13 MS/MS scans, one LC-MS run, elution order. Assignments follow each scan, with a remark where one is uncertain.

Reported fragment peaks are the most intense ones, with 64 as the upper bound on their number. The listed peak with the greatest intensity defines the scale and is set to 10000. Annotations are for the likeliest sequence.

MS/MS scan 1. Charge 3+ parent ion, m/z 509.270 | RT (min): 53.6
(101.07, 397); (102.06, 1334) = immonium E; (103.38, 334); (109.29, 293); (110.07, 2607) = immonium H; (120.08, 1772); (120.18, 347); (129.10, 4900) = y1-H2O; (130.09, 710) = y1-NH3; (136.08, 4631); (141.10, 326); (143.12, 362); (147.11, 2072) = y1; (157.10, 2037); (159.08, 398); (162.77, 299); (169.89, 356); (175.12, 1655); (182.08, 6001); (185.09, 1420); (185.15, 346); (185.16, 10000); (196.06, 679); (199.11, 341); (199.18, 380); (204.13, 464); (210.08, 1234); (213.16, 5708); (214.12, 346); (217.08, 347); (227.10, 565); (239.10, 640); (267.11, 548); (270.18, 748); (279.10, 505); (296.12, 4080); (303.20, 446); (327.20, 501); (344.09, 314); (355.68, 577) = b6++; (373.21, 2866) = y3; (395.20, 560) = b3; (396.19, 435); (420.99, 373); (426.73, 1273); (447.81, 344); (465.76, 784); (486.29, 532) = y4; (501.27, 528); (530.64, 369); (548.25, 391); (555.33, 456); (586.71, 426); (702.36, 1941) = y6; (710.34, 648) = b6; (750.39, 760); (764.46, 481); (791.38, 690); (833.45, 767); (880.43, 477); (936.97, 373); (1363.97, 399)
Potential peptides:
* KHELSDISELPEK via the M+1 peak: 99%
Chemical formula: C66H109N17O24 | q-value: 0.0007 | Protein match: PDZ domain-containing protein 4 (Pdzd4, Q9QY39) | Residues: 455-467 | Neutral mass: 1524.788 Da (M+1 peak)

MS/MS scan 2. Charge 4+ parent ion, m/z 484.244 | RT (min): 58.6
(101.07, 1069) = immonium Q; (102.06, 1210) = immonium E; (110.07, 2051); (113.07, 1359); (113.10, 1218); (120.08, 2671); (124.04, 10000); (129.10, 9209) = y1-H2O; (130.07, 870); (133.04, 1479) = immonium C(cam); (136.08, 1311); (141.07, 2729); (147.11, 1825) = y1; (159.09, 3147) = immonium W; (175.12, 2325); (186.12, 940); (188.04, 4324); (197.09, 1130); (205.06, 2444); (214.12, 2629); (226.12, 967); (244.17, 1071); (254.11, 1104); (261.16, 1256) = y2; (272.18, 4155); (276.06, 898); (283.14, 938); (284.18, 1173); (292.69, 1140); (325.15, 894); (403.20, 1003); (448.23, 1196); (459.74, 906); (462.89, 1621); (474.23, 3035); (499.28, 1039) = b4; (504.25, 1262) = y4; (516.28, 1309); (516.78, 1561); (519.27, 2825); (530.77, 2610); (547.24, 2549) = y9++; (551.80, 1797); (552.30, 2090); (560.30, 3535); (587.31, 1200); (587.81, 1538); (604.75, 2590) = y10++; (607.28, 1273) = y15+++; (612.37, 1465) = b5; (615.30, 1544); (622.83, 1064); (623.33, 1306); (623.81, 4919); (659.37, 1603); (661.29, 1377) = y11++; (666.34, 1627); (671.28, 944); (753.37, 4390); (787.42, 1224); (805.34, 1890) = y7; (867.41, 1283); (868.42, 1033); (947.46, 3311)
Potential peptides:
* LKEQLLDC(cam)KGEDGWNK via the M+1 peak: 90%
Chemical formula: C83H133N23O28S | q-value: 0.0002 | Protein match: E3 SUMO-protein ligase RanBP2 (Ranbp2, Q9ERU9) | Residues: 134-149 | Neutral mass: 1932.947 Da (M+1 peak)

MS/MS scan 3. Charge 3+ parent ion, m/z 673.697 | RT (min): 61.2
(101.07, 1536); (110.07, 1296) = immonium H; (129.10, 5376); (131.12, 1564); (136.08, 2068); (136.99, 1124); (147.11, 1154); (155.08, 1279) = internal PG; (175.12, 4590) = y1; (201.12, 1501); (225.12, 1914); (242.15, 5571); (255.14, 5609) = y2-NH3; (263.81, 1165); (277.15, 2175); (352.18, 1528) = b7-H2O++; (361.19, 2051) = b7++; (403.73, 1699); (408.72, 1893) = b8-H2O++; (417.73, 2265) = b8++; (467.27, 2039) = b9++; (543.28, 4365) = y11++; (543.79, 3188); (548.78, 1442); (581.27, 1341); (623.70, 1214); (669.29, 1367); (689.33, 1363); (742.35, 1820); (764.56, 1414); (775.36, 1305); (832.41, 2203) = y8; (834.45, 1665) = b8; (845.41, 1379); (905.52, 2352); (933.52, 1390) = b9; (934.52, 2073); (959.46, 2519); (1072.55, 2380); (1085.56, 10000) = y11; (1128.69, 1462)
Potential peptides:
* HRAPASTLVPGVSEVSASPR via the M+1 peak: 90%
Chemical formula: C86H144N28O28 | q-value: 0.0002 | Neutral mass: 2018.069 Da (M+1 peak)

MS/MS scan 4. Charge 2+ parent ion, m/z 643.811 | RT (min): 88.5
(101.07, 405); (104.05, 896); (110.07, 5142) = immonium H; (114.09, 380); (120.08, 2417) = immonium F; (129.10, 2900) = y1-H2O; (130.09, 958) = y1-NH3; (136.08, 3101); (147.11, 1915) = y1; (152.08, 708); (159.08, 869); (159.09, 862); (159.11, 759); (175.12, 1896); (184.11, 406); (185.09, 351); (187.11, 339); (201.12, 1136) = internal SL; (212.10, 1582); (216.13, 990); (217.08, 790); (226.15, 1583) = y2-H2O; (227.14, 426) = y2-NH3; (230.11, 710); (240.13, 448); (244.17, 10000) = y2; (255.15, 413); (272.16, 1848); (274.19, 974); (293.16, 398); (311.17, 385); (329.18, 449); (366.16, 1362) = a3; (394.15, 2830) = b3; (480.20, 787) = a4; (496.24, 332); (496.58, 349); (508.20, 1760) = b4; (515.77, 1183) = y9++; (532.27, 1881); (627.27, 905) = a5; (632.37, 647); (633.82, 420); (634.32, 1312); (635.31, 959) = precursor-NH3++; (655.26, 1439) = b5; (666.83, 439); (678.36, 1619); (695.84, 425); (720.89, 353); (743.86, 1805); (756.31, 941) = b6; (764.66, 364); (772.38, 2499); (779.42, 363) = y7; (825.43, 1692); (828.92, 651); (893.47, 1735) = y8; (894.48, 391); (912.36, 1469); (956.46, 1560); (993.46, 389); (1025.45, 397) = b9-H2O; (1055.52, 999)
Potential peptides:
* C(pyrocam)LHNFTSSLPK: 75%
Neutral mass: 1285.607 Da

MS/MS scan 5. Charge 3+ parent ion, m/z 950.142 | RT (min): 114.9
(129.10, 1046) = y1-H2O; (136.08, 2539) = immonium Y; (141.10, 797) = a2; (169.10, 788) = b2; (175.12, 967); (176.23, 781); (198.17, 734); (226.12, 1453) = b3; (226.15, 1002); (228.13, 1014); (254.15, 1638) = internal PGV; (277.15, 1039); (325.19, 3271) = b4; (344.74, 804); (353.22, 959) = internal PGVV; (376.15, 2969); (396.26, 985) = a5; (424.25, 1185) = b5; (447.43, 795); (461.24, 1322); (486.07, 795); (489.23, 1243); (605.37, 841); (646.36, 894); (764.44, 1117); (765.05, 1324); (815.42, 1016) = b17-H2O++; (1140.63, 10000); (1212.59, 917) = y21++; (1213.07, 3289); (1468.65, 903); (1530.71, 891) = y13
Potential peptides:
* APGVVPVFDAHNLSVGSDYYIQLEEK via the M+1 peak: 50%
* APGVVPVFDAHN(deam)LSVGSDYYIQLEEK: 10%
The extra dalton could be deamidation or an isotope peak.
Neutral mass: 2847.404 Da (M+1 peak)

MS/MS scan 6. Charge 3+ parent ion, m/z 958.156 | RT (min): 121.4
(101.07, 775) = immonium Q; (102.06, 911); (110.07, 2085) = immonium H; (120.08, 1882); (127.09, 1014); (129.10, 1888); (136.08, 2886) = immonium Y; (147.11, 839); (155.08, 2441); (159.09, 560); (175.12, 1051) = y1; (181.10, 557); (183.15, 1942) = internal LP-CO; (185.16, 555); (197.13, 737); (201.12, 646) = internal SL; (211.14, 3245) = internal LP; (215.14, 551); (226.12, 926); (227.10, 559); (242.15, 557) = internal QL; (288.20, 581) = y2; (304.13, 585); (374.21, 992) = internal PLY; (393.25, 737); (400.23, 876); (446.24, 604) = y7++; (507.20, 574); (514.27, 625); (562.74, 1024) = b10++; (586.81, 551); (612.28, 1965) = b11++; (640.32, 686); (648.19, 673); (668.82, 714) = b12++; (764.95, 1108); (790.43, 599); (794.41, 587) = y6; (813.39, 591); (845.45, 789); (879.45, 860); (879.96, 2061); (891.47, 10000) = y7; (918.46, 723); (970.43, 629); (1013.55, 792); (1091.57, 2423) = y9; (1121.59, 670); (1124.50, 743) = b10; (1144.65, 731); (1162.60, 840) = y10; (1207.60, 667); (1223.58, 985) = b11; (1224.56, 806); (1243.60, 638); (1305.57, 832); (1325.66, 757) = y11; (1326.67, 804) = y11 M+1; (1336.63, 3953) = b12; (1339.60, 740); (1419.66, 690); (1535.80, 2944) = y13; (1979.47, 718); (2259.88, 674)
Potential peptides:
* HLPDGC(cam)PSM(ox)LVLPLYASLPYSQQLR via the M+1 peak: 90%
Chemical formula: C129H203N33O37S2 | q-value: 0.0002 | Protein match: ATP-dependent RNA helicase DHX33 (Dhx33, Q80VY9) | Residues: 305-329 | Neutral mass: 2871.446 Da (M+1 peak)

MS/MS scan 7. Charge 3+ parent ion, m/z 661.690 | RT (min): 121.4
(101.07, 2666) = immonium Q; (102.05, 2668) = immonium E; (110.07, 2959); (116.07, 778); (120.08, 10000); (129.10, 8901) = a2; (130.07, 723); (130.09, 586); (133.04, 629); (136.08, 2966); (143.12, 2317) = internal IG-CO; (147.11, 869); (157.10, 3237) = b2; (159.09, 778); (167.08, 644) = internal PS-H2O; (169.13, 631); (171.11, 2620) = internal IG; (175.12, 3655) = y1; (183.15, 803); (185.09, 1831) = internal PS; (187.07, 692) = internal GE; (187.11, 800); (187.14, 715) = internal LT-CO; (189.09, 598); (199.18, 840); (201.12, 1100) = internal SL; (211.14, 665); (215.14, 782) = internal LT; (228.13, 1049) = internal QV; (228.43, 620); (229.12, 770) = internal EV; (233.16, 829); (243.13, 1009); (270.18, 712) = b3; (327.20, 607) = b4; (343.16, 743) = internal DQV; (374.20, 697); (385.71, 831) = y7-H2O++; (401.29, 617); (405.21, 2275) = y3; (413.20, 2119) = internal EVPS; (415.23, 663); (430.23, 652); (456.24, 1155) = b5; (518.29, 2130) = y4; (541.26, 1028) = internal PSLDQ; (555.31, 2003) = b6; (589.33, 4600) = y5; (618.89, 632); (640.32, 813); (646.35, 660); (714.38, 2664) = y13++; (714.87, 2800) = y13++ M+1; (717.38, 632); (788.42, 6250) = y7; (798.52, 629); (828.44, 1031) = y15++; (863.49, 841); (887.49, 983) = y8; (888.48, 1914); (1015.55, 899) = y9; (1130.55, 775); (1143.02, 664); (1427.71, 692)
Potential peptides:
* GVIGEVPSLDQVQAALTER via the M+1 peak: 99%
Chemical formula: C85H144N24O30 | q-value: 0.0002 | Protein match: Separin (Espl1, P60330) | Residues: 1973-1991 | Neutral mass: 1982.048 Da (M+1 peak)

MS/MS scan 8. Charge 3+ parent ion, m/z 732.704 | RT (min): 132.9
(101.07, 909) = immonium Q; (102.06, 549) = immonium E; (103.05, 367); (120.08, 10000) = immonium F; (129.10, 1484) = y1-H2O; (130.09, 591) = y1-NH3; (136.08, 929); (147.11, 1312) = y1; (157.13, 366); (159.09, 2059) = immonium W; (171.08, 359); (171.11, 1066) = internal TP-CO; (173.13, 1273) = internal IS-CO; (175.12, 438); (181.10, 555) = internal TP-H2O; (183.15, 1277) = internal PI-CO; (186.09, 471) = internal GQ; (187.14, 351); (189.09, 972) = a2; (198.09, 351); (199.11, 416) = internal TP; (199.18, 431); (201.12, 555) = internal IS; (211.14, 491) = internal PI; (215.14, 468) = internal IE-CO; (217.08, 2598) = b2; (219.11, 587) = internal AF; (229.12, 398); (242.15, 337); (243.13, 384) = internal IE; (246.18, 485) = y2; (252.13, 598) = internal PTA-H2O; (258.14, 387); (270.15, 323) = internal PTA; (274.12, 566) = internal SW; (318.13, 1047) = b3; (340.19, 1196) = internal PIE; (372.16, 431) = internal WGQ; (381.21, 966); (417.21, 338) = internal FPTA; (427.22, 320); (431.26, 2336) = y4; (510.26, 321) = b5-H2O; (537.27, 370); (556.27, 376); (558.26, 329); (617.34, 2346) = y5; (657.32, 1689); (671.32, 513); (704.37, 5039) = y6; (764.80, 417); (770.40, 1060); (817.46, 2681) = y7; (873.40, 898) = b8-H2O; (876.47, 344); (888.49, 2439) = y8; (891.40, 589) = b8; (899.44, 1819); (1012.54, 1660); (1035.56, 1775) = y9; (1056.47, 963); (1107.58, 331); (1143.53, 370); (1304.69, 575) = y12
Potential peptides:
* TDTPIESFPTAFAISWGQVK via the M+1 peak: 99%
Chemical formula: C102H151N23O31 | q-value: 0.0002 | Protein match: Protein ELYS (Ahctf1, Q8CJF7) | Residues: 791-810 | Neutral mass: 2195.090 Da (M+1 peak)

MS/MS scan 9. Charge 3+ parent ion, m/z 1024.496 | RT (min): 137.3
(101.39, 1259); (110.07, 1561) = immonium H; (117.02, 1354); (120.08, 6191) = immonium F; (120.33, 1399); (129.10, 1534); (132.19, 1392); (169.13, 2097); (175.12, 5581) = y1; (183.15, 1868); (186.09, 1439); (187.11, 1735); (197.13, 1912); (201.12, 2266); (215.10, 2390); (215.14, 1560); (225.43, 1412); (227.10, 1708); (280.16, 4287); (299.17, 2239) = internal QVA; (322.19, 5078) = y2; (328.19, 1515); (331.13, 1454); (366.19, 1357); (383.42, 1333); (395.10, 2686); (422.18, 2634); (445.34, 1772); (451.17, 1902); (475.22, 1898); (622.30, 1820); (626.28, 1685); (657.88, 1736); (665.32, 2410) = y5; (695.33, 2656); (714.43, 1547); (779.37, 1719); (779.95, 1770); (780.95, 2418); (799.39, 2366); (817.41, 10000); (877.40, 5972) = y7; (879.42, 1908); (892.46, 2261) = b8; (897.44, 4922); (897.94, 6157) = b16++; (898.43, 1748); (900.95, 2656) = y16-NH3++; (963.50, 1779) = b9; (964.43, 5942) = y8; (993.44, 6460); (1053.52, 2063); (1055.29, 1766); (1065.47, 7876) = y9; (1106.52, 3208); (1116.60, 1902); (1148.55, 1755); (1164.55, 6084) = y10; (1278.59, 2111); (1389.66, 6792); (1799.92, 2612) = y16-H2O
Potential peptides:
* HNSVNLQVAC(cam)MQLIN(deam)ALVTSPDDLDFR: 50%
* HNSVNLQVAC(cam)MQ(deam)LINALVTSPDDLDFR: 25%
* HNSVNLQVAC(cam)MQLINALVTSPDDLDFR via the M+1 peak: 15%
The extra dalton could be deamidation or an isotope peak.
Protein match: Protein diaphanous homolog 3 (Diaph3, Q9Z207) | Residues: 311-337 | Neutral mass: 3070.466 Da

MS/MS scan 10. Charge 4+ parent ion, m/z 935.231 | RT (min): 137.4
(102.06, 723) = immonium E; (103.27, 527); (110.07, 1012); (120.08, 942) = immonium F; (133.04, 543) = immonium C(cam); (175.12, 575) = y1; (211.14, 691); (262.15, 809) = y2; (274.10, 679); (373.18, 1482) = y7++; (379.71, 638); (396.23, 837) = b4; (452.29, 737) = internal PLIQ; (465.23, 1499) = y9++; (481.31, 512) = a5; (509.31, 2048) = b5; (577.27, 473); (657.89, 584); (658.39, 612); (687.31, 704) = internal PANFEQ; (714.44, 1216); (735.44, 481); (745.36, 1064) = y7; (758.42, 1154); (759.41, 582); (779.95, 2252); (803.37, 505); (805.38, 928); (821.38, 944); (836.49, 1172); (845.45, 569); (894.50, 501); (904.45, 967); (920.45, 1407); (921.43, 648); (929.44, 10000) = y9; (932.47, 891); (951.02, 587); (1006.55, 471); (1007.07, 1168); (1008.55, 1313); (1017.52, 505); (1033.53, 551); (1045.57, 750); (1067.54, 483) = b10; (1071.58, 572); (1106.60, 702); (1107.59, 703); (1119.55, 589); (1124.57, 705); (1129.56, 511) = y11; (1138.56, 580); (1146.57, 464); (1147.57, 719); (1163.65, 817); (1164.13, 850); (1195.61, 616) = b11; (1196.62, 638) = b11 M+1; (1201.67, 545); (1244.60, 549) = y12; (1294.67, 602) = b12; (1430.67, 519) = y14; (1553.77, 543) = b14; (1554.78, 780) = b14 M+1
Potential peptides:
* LGPQLPANFEQVC(cam)VPLIQSTISVDSIPSPQGNSSR via the M+2 peak: 90%
Chemical formula: C162H263N45O54S | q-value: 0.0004 | Protein match: Telomere-associated protein RIF1 (Rif1, Q6PR54) | Residues: 349-383 | Neutral mass: 3736.895 Da (M+2 peak)

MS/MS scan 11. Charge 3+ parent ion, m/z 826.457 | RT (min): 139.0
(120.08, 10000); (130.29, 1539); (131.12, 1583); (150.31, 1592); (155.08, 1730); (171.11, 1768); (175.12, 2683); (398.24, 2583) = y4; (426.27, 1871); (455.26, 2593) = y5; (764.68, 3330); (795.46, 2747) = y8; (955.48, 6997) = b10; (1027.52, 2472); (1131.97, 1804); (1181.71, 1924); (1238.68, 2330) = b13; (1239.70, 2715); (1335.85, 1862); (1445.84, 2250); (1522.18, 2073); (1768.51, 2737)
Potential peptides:
* GKGEEQALAAAVLGILC(cam)VQLGPGPK via the M+1 peak: 60%
Neutral mass: 2476.349 Da (M+1 peak)

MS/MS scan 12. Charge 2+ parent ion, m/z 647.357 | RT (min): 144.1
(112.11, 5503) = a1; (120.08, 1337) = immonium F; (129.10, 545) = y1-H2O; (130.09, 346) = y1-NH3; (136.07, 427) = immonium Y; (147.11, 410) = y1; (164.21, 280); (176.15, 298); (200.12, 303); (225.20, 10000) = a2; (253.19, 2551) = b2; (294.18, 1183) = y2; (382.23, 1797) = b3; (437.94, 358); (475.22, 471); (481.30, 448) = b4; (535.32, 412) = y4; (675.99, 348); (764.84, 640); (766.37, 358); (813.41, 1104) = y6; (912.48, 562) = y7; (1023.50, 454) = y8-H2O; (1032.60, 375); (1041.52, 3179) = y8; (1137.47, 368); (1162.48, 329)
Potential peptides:
* (+26)-LLEVYDQLFK: 85%
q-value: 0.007 | Protein match: Nuclear pore complex protein Nup155 (Nup155, Q99P88) | Residues: 1299-1308 | Neutral mass: 1292.699 Da

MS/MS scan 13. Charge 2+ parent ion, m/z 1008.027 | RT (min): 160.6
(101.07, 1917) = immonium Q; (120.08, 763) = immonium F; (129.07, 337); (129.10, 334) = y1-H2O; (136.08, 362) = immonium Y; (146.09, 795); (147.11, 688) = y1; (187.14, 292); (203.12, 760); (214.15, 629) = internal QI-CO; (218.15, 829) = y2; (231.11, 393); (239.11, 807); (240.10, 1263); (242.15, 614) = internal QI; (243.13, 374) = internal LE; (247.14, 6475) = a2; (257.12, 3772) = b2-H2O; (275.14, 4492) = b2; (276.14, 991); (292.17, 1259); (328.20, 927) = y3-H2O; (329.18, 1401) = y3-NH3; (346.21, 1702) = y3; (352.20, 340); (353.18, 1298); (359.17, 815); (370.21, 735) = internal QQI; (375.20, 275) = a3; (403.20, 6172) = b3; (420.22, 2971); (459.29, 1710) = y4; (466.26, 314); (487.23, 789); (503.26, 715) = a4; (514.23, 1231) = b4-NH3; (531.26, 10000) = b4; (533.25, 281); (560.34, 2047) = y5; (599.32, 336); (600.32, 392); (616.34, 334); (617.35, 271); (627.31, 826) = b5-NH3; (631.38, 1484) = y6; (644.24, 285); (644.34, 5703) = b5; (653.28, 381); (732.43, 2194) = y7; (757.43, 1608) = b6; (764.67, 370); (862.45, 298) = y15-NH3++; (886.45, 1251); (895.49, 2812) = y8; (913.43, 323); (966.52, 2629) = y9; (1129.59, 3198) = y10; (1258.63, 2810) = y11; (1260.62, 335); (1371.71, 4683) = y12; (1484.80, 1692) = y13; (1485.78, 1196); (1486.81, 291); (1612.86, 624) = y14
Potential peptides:
* (+26)-TFQQILEYAYTATLQAK: 90%
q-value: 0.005 | Protein match: Zinc finger and BTB domain containing 16 (Zbtb16, Q3UQ17) | Residues: 79-95 | Neutral mass: 2014.039 Da

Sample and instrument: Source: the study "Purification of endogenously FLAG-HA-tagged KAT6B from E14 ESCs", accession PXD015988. organism=Mus musculus. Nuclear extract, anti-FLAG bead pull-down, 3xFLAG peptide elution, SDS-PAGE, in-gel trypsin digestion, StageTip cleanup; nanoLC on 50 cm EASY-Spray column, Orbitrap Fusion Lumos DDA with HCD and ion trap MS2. Experimental condition: strain: E14 embryonic stem cells; material: nuclear extract; genotype: endogenous N-terminal FLAG-HA-tagged Kat6b; treatment: FLAG affinity purification, bait KAT6B; extract: anti-FLAG pull-down eluate, in-gel trypsin digest. The digestion used trypsin. Spectra were acquired by HCD fragmentation; the instrument was Orbitrap Fusion Lumos.